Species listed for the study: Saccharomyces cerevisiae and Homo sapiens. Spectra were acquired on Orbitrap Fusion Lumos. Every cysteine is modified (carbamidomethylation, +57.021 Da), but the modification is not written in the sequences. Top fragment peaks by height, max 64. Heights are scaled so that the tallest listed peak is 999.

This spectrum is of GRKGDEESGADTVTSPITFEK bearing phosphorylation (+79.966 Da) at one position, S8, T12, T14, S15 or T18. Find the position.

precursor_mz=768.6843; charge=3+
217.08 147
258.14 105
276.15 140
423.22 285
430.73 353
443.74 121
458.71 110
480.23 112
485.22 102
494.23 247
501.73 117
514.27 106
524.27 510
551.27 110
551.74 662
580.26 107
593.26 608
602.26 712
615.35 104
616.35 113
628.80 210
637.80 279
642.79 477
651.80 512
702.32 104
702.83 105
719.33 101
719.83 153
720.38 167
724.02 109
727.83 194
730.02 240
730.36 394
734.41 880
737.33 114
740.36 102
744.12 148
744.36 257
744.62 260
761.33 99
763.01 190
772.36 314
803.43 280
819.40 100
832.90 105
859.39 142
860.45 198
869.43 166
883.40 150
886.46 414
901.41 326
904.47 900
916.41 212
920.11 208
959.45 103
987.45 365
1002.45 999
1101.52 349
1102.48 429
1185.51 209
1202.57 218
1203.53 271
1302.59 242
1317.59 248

Modified at S15: GRKGDEESGADTVTS[+79.9663]PITFEK. S15 fits b14++ at 702.32 and y7+ at 901.41; the alternative, T14, fails to. Judged by b12++ at 602.26, b13++ at 651.80 and y8+ at 1002.45, the fit is to S15 and not to T12. The ions y4+ at 524.27 and y6+ at 734.41 fit S15 and not T18.

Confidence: 0.99
Peak identities: y2+ at 276.15; y3+ at 423.22; y4+ at 524.27; y6+ at 734.41; y7+ at 901.41; y8+ at 1002.45; y8++ at 501.73; y9+ at 1101.52; y9++ at 551.27; y10+ at 1202.57; y11+ at 1317.59; b5+ at 514.27; b7+ at 772.36; b8+ at 859.39; b9+ at 916.41; b9++ at 458.71; b10+ at 987.45; b10++ at 494.23; b11+ at 1102.48; b11++ at 551.74; b12++ at 602.26; b13+ at 1302.59; b13++ at 651.80; b14++ at 702.32; y2-H2O+ at 258.14; y7-H3PO4+ at 803.43; y7-H2O+ at 883.40; y8-H3PO4+ at 904.47; b10-H2O++ at 485.22; b12-H2O+ at 1185.51; b12-H2O++ at 593.26; b13-H2O++ at 642.79; a7+ at 744.36; a10+ at 959.45; parent-NH3+++ at 763.01; internal-ES at 217.08; b14++ isotope at 702.83